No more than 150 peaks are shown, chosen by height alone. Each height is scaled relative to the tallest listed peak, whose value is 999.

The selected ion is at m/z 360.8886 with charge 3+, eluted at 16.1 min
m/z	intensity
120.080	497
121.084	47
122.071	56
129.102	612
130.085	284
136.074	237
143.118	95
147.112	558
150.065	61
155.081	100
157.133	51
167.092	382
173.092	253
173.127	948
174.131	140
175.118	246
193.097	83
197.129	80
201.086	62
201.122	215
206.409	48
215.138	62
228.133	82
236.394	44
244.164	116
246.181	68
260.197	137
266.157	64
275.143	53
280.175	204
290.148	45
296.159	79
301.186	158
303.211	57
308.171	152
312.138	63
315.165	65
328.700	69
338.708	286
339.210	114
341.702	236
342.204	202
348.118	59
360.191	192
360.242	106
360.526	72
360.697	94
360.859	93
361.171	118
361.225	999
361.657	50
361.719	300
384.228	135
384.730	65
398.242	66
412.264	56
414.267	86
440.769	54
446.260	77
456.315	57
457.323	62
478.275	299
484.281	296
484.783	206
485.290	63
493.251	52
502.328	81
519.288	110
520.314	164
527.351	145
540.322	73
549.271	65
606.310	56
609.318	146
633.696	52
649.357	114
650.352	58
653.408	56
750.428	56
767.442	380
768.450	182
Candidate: ISINLQHKK - very high
PTMs: none
Molecular formula: C48H85N15O13
Calculated monoisotopic mass: 1079.6451 Da
Explained intensity: 35%
Bonds covered: 7 of 8
Precursor neutral mass: 1079.644 Da
Ion assignments:
129.10: y1-H2O
130.09: y1-NH3
147.11: y1
173.13: a2
174.13: a2 iso1
201.12: b2
315.17: internal SIN
384.23: y6^2
384.73: y6^2 iso1
412.26: y3
440.77: y7^2
484.28: y8^2
484.78: y8^2 iso1
493.25: internal NLQH
540.32: y4
653.41: y5
750.43: y6-NH3
767.44: y6
768.45: y6 iso1

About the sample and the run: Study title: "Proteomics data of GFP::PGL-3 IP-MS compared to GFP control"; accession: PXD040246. The specimen is from Caenorhabditis elegans. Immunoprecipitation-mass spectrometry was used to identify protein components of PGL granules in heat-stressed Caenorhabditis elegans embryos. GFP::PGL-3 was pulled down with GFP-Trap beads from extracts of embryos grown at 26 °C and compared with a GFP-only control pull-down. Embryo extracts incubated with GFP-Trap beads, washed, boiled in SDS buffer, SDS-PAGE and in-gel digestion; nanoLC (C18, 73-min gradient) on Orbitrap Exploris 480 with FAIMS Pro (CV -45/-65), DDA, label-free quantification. The sample: material: embryos; treatment: heat stress (26 °C); extract: GFP-Trap immunoprecipitation. The protein sample was treated with trypsin for digestion. The peptide ions were fragmented by HCD; the mass spectrometer was Orbitrap Exploris 480.